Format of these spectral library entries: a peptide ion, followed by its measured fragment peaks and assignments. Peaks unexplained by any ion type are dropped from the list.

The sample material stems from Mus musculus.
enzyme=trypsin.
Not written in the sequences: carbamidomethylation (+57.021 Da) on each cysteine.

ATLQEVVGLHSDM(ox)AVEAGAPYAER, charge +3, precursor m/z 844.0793
BEGIN PEAKS
101.072/8 "imm(Q)"
110.072/18 "imm(H)"
136.076/10 "imm(Y)"
145.097/12 "a2"
155.081/9 "b2-H2O"
173.092/18 "b2"
175.119/32 "y1"
242.150/33 "internal-LQ"
258.108/13 "internal-QE"
268.165/30 "b3-H2O"
318.160/14 "y5(2+)"
357.179/11 "internal-QEV"
371.194/11 "internal-LQE"
543.276/16 "b5"
618.286/9 "y5-NH3"
635.315/84 "y5"
642.342/10 "b6"
706.347/21 "y6"
763.375/84 "y7"
778.355/13 "y15-CH4SO(2+)"
810.361/23 "y15(2+)"
834.408/73 "y8"
863.413/8 "y17-CH4SO(2+)"
895.411/21 "y17(2+)"
912.943/13 "b18(2+)"
944.953/24 "y18(2+)"
945.442/29 "y9-H2O"
962.480/13 "y19-CH4SO(2+)"
963.453/100 "y9"
994.477/19 "y19(2+)"
1027.003/11 "y20-CH4SO(2+)"
1050.495/11 "y20-NH3(2+)"
1058.989/18 "y20(2+)"
1062.511/23 "y10"
1114.518/16 "y21-NH3(2+)"
1133.560/11 "y11"
1216.590/8 "y12-CH4SO"
1418.654/15 "y14-CH4SO"
1482.647/12 "y14"
END PEAKS
Chance of being right: 99%

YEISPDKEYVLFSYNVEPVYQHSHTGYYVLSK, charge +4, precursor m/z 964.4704
BEGIN PEAKS
120.081/70 "imm(F)"
129.102/22 "y1-H2O"
136.076/100 "imm(Y)"
147.112/12 "y1"
186.124/11 "internal-NV-CO"
201.122/11 "internal-IS"
214.118/10 "internal-NV"
234.144/20 "y2"
265.118/30 "a2"
278.114/18 "internal-YN"
293.113/55 "b2"
347.228/26 "y3"
365.146/14 "internal-SYN"
406.196/11 "b3"
446.299/9 "y4"
493.229/10 "b4"
732.354/22 "internal-PDKEYV"
777.378/9 "b13-H2O(2+)"
791.887/12 "y13(2+)"
829.437/10 "y7"
881.439/10 "y15-NH3(2+)"
889.946/72 "y15(2+)"
890.447/99 "y15(2+) iso1"
930.488/9 "y8"
945.463/33 "y16-H2O(2+)"
954.469/21 "y16(2+)"
954.969/30 "y16(2+) iso1"
962.445/11 "b8"
1003.995/17 "y17(2+)"
1004.501/33 "y17(2+) iso1"
1061.022/21 "y18(2+)"
1061.521/43 "y18(2+) iso1"
1125.514/25 "b9"
1154.581/11 "y10"
1186.069/10 "y20(2+)"
1224.577/45 "b10"
1291.636/15 "y11"
1337.664/25 "b11"
1778.879/11 "y15"
END PEAKS
Chance of being right: 99%

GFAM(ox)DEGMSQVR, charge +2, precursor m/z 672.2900
BEGIN PEAKS
101.071/39 "imm(Q)"
102.055/67 "imm(E)"
120.081/45 "imm(F)"
175.119/65 "y1"
177.102/93 "a2"
205.097/100 "b2"
274.188/16 "y2"
276.134/87 "b3"
334.106/17 "internal-AM(ox)D"
489.279/44 "y4"
677.339/78 "y6"
806.380/38 "y7"
921.409/83 "y8"
1004.447/35 "y9-CH4SO"
1068.440/29 "y9"
1075.481/27 "y10-CH4SO"
1139.481/19 "y10"
END PEAKS
Chance of being right: 85%
Not ruled out: GFAMDEGM(ox)SQVR 10%

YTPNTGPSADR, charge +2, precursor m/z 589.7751
BEGIN PEAKS
136.076/30 "imm(Y)"
175.119/39 "y1"
184.107/9 "internal-PN-CO"
212.103/46 "internal-PN"
216.097/6 "internal-NT"
237.123/43 "a2"
265.117/15 "b2"
313.150/17 "internal-TPN"
343.164/5 "y7-H2O(2+)"
361.183/5 "y3"
400.186/7 "y8-H2O(2+)"
448.714/38 "y9-H2O(2+)"
449.207/38 "y9-NH3(2+)"
457.719/95 "y9(2+)"
508.242/8 "y10(2+)"
545.266/40 "y5"
580.768/9 "prec-H2O(2+)"
602.289/55 "y6"
685.325/7 "y7-H2O"
703.336/66 "y7"
799.370/5 "y8-H2O"
800.353/8 "b8-H2O"
817.379/49 "y8"
897.400/8 "y9-NH3"
914.432/100 "y9"
END PEAKS
Chance of being right: 99%

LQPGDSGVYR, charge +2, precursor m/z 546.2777
BEGIN PEAKS
101.071/10 "imm(Q)"
136.076/9 "imm(Y)"
155.082/4 "internal-PG"
158.093/4 "y1-NH3"
175.119/19 "y1"
225.123/13 "b2-NH3"
242.150/21 "b2"
270.109/4 "internal-PGD"
425.706/27 "y8(2+)"
480.732/4 "y9-H2O(2+)"
494.277/4 "y4"
581.304/27 "y5"
696.329/7 "y6"
753.352/15 "y7"
850.404/100 "y8"
END PEAKS
Chance of being right: 99%